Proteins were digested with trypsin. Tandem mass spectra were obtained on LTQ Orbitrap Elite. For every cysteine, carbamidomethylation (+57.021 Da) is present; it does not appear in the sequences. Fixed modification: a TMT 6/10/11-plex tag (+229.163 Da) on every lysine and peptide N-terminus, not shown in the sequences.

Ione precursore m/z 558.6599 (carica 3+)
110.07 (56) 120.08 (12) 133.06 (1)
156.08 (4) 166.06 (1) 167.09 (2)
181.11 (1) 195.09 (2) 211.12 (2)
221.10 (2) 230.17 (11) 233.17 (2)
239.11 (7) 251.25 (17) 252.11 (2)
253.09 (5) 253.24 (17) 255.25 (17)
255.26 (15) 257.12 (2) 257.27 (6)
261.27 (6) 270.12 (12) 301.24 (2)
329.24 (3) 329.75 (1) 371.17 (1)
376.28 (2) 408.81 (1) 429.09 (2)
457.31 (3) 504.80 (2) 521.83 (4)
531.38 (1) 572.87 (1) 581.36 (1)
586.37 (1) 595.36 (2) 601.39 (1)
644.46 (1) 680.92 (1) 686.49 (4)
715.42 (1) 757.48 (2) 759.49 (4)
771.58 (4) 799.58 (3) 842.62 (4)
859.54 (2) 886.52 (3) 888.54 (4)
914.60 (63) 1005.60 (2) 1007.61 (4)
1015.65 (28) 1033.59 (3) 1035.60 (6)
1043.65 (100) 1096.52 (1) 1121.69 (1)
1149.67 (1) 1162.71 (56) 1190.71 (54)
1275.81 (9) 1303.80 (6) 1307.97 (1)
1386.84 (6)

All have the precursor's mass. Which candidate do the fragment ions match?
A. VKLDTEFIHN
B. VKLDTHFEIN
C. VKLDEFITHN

Option C: VKLDEFITHN.

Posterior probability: 99%
Assignments:
  133.06 y1
  270.12 y2
  371.17 y3
  329.24 b1
  686.49 b2
  799.58 b3
  914.60 b4
  1043.65 b5
  1190.71 b6
  1303.80 b7
  252.11 y2-H2O
  253.09 y2-NH3
  1386.84 b8-H2O
  301.24 a1
  771.58 a3
  1015.65 a5
  1275.81 a7
  211.12 internal TH-CO
  221.10 internal TH-H2O
  239.11 internal TH
  586.37 internal KLD
  715.42 internal KLDE
  110.07 imm H
  120.08 imm F
  230.17 intact tag